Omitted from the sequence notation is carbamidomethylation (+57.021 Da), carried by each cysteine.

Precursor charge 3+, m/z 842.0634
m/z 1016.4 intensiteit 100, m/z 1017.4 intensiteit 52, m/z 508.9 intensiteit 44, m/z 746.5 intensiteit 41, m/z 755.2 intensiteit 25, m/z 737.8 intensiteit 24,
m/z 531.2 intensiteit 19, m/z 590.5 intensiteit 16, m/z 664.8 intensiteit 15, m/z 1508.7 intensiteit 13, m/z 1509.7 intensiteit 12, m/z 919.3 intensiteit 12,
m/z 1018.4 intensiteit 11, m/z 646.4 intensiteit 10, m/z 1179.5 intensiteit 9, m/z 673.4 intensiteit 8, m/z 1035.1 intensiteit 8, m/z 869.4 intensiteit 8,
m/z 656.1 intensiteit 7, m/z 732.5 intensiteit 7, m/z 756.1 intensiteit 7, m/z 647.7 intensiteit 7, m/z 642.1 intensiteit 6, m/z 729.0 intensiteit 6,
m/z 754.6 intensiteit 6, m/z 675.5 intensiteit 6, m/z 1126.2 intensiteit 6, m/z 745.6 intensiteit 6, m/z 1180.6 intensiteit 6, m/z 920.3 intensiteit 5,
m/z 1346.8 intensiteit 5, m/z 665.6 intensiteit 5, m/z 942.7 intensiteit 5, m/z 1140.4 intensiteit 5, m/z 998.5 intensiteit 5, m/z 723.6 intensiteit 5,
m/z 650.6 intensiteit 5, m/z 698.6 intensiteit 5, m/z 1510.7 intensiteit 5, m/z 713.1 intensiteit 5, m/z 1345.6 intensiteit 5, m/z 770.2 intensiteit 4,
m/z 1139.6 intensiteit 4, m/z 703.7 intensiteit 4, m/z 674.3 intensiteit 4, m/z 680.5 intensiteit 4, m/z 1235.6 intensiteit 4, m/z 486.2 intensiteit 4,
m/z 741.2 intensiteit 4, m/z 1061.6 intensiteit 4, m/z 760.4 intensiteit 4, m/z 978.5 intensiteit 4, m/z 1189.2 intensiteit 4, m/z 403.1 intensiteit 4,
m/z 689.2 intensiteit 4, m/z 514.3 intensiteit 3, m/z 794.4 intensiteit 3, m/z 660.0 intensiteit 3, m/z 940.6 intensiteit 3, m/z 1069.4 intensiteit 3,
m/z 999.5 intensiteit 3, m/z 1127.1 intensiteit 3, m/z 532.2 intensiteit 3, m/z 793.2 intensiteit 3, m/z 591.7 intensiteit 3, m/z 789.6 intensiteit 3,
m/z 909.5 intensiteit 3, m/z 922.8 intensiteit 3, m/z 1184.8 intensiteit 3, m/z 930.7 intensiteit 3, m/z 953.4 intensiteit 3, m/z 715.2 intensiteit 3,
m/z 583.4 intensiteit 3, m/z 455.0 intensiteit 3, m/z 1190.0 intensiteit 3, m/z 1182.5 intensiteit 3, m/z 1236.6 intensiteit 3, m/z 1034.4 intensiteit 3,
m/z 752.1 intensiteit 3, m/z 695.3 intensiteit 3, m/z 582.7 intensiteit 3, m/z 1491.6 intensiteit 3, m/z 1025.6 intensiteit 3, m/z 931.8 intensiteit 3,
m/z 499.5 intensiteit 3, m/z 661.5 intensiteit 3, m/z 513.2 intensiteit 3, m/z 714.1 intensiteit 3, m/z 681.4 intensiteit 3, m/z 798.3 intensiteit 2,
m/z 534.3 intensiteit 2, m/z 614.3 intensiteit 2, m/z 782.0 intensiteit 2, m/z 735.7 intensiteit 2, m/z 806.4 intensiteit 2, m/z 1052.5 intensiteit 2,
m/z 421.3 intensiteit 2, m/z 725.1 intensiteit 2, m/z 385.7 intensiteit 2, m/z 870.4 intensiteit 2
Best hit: GDTPLNKNLNDYYPSWDQRVE
Probability: 99%
Other possibilities: none
Modified residues: none; Elemental formula: C111H162N30O38; Error: +0.7 ppm; Bonds covered: 9 of 20; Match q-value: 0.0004; Source protein: Dolichyl-phosphate-mannose--protein mannosyltransferase 1 (ogm1, O13898); Species: Schizosaccharomyces pombe; Order not fixed by the main ion series: G1-L9, S15-W16, R19-E21
Annotated peaks: {"y3+": 403.1, "y8++": 508.9, "y4-H2O+": 513.2, "y4+": 531.2, "y4+ iso1": 532.2, "b10++": 534.3, "y9++": 590.5, "y5+": 646.4, "b12-NH3++ or b12-H2O++": 664.8, "b12++": 673.4, "b13++": 755.2, "y7+": 919.3, "y7+ iso1": 920.3, "b9+": 953.4, "y8+": 1016.4, "y8+ iso1": 1017.4, "y9+": 1179.5, "y9+ iso1": 1180.6, "b11+": 1182.5, "b12+": 1345.6, "b13+": 1508.7, "b13+ iso1": 1509.7}

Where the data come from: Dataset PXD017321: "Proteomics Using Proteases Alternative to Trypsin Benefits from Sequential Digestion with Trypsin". The biological material was derived from Schizosaccharomyces pombe OY26. Sample details: strain: oy26; material: whole cell lysate; extract: in-gel digest with GluC. Cleaved with Glu-C. For these measurements the instrument was LTQ Orbitrap Elite and fragmentation was done by CID. Fragment masses are of low resolution, good to about 0.5 m/z.